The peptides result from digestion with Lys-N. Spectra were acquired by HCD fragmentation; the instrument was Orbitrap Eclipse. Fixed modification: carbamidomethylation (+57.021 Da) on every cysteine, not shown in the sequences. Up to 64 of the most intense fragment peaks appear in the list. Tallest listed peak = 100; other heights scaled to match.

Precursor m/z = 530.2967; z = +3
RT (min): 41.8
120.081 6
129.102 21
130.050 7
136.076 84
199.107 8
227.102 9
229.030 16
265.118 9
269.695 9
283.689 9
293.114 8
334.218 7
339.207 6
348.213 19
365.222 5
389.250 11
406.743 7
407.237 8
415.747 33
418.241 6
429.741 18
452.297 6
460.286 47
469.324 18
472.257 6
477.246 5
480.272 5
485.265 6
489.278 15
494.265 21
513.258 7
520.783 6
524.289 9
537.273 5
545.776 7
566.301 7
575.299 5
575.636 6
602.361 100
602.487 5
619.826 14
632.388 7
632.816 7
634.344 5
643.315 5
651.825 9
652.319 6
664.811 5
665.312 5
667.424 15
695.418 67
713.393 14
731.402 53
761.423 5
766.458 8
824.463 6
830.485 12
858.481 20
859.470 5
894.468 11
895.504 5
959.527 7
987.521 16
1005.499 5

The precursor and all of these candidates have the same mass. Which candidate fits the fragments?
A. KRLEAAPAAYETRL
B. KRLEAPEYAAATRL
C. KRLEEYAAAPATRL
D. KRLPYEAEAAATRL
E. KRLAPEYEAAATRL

KRLAPEYEAAATRL, option E.

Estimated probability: 0.99
Ion assignments:
mz,ion
136.08,imm(Y)
199.11,int(PE-CO)
227.10,int(PE)
265.12,int(EY-CO)
283.69,b5²⁺
293.11,int(EY)
339.21,b6-H2O²⁺
348.21,b6²⁺
389.25,y3
429.74,b7²⁺
452.30,b4-NH3
460.29,y4
469.32,b4
485.27,b8-H2O²⁺
494.27,b8²⁺
520.78,b9-H2O²⁺
524.29,prec-H2O³⁺
602.36,y6
667.42,a6
695.42,b6
713.39,y7-H2O
731.40,y7
830.49,a7
858.48,b7
894.47,y8
959.53,a8
987.52,b8
1005.50,y9-H2O